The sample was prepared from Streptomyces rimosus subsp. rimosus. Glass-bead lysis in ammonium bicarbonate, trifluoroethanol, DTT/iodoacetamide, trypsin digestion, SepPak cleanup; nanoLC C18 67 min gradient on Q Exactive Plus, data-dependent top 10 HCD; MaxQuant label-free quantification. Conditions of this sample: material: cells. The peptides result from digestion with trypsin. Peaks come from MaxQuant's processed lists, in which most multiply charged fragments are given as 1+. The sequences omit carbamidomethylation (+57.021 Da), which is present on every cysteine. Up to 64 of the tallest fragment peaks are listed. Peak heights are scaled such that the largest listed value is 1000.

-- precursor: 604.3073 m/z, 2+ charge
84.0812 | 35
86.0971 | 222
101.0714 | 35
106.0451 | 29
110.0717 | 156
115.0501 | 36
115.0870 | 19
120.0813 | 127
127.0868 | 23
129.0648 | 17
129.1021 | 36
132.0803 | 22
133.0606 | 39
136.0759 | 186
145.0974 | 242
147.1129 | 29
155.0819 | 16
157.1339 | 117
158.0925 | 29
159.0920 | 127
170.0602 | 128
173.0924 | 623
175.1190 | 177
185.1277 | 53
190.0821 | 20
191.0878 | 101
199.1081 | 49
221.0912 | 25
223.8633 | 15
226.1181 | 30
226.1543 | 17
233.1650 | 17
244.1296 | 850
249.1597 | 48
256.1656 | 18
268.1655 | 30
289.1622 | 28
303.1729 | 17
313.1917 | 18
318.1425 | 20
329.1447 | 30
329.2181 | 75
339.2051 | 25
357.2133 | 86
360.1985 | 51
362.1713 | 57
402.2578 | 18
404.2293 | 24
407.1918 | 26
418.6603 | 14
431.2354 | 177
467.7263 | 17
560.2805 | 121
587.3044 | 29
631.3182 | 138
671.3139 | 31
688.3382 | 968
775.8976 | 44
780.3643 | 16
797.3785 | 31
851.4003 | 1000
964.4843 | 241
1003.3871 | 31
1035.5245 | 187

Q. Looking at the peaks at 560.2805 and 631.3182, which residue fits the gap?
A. Here the gap is 71.0377, a match for alanine (A) with its residue mass of 71.0371.

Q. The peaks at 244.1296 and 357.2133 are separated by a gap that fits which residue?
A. That is a gap of 113.0837, so it matches leucine or isoleucine (L/I) (residue mass 113.0841).

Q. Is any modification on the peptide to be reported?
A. Modifications to report: none.

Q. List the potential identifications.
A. {"TAALYGAEAANR": "very high, 99%"}

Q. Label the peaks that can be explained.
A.
* 86.0971 = L/I immonium
* 101.0714 = int. GA-CO
* 129.0648 = int. GA
* 136.0759 = Y immonium
* 145.0974 = a2
* 155.0819 = b2-H2O
* 157.1339 = int. AL-CO
* 158.0925 = y1-NH3
* 173.0924 = b2
* 175.1190 = y1
* 185.1277 = int. AL
* 221.0912 = int. YG
* 226.1181 = b3-H2O
* 244.1296 = b3
* 256.1656 = int. AAL
* 289.1622 = y2
* 329.1447 = int. GAEA
* 329.2181 = a4
* 339.2051 = b4-H2O
* 357.2133 = b4
* 360.1985 = y3
* 431.2354 = y4
* 560.2805 = y5
* 631.3182 = y6
* 671.3139 = y7-NH3
* 688.3382 = y7
* 851.4003 = y8
* 964.4843 = y9
* 1035.5245 = y10